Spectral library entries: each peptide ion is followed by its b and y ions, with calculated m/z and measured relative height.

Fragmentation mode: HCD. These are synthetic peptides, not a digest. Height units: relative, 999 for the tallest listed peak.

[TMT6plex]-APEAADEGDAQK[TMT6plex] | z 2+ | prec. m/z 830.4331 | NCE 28
301.21 = 999 = b1, 376.28 = 170 = y1, 504.33 = 80 = y2, 527.30 = 210 = b3, 575.37 = 619 = y3, 598.34 = 90 = b4,
669.38 = 70 = b5, 680.33 = 589 = y11++, 690.40 = 40 = y4, 747.42 = 160 = y5, 784.40 = 360 = b6, 876.46 = 370 = y6,
913.45 = 90 = b7, 991.49 = 110 = y7, 1062.53 = 60 = y8, 1085.49 = 370 = b9, 1133.56 = 130 = y9, 1156.53 = 50 = b10,
1284.59 = 60 = b11, 1359.66 = 679 = y11

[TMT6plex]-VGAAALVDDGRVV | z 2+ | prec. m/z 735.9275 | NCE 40
217.15 = 70 = y2, 329.24 = 270 = b1, 373.26 = 30 = y3, 386.26 = 180 = b2, 430.28 = 999 = y4, 457.30 = 230 = b3,
528.33 = 250 = b4, 545.30 = 410 = y5, 599.37 = 380 = b5, 627.85 = 80 = b11++, 660.33 = 30 = y6, 712.46 = 240 = b6,
759.40 = 20 = y7, 811.52 = 70 = b7, 872.48 = 20 = y8, 926.55 = 90 = b8, 943.52 = 30 = y9, 1014.56 = 30 = y10,
1041.58 = 70 = b9, 1085.59 = 20 = y11, 1098.60 = 10 = b10, 1142.62 = 100 = y12

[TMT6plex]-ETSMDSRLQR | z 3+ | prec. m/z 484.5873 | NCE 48
175.12 = 689 = y1, 286.68 = 40 = y4++, 303.18 = 240 = y2, 330.20 = 999 = y5++, 359.21 = 380 = b1, 387.71 = 10 = y6++,
416.26 = 509 = y3, 460.26 = 290 = b2, 496.75 = 20 = y8++, 518.75 = 40 = b7++, 547.29 = 380 = b3, 659.39 = 20 = y5,
678.33 = 50 = b4, 793.36 = 120 = b5, 880.39 = 20 = b6

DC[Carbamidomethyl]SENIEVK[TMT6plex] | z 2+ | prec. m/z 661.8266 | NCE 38
276.06 = 300 = b2, 363.10 = 80 = b3, 376.28 = 789 = y1, 475.34 = 589 = y2, 492.14 = 60 = b4, 604.39 = 999 = y3,
606.18 = 40 = b5, 717.47 = 260 = y4, 719.27 = 40 = b6, 831.51 = 210 = y5, 960.56 = 60 = y6, 1047.59 = 70 = y7